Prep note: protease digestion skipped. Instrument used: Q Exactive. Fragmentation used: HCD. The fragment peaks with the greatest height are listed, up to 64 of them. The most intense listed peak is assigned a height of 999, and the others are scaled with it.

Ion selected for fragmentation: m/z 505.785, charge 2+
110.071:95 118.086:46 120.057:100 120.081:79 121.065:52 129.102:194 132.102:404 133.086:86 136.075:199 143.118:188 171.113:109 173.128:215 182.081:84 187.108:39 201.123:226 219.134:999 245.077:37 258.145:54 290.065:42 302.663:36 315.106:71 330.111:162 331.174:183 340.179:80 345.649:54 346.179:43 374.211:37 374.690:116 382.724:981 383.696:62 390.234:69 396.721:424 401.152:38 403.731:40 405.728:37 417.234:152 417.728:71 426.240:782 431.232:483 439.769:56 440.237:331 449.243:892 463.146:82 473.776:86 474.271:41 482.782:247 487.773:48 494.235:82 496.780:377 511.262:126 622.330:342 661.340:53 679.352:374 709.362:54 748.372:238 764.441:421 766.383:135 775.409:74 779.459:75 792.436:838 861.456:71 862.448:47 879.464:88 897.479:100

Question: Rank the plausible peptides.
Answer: [-17.0265]-QPREKGLSL
Estimated probability: 99%
Close rivals: none found

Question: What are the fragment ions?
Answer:
  132.10 y1
  219.13 y2
  494.24 b4
  622.33 b5
  679.35 b6
  340.18 b6 2+
  792.44 b7
  396.72 b7 2+
  879.46 b8
  440.24 b8 2+
  201.12 y2-H2O
  302.66 b5-H2O 2+
  661.34 b6-H2O
  331.17 b6-H2O 2+
  775.41 b7-NH3
  861.46 b8-H2O
  862.45 b8-NH3
  431.23 b8-H2O 2+
  764.44 a7
  496.78 precursor-H2O 2+
  143.12 internal-GL-CO
  171.11 internal-GL
  258.15 internal-EK

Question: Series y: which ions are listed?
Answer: y1 and y2.

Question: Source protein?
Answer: Cyclin-G2 (CCNG2, Q16589), residues 32 to 40.

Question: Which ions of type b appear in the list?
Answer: b4, b5, b6, b7 and b8.